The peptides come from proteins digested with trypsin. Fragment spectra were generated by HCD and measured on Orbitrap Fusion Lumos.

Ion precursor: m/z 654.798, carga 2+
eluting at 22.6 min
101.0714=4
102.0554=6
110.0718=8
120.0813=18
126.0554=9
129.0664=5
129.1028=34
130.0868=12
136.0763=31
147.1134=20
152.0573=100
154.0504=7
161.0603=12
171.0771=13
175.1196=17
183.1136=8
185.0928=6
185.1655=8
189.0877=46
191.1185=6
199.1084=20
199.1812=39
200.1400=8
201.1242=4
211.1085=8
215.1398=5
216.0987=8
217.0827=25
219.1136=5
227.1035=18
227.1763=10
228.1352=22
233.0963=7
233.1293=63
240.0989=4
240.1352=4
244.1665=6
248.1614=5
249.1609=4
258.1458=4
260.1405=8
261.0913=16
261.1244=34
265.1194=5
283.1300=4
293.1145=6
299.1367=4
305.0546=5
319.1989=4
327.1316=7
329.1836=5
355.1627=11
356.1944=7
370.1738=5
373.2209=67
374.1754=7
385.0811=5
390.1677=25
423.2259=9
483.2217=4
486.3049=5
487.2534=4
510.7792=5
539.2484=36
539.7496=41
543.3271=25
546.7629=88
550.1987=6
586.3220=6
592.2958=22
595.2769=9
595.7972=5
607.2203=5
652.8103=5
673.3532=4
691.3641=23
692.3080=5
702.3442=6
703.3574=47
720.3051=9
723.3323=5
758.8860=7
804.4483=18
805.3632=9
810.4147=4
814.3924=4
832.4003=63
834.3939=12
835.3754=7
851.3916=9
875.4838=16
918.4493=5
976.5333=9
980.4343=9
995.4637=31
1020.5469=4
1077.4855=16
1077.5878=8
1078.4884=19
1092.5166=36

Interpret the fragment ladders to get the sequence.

For precursor m/z 654.798 and charge 2+: neutral mass 1307.581 Da.

y ions read from the C-terminal end; the starting point is water plus a proton (19.018):
y1 175.1196: +156.1018 = R
y3 373.2209: +198.1013 = maybe P + T; order not shown
y4 486.3049: +113.0840 = L/I
y5 543.3271: +57.0222 = G
y6 703.3574: +160.0303 = C(+57.02)
y7 832.4003: +129.0429 = E
y8 995.4637: +163.0634 = Y
y9 1092.5166: +97.0529 = P
What remains between the final y ion and the whole peptide (MH+)? 216.07 = maybe D + T, or E + S; order not shown

So far the sequence reads [216.07]PYEC[+57.0215]GL[198.1013]R, with masses in place of the unread parts. Each L may be isoleucine.

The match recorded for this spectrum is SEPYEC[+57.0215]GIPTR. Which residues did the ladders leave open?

SE weighs 216.075, for the gap of 216.07.
PT weighs 198.100, for the gap of 198.1013.
Total: 1307.582 Da calculated, 1307.581 Da from the precursor.

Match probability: 99%
Peak labels: 546.76 = y9(2+), 373.22 = y3, 832.40 = y7, 703.36 = y6, 189.09 = a2, 1092.52 = y9, 995.46 = y8, 136.08 = imm(Y), 217.08 = b2, 390.17 = int EPY, 543.33 = y5, 175.12 = y1, 720.31 = int PYEC[+57.0215]GI, 356.19 = y3-NH3, 102.06 = imm(E), 550.20 = int PYEC[+57.0215], 486.30 = y4, 607.22 = int PYEC[+57.0215]G, 814.39 = y7-H2O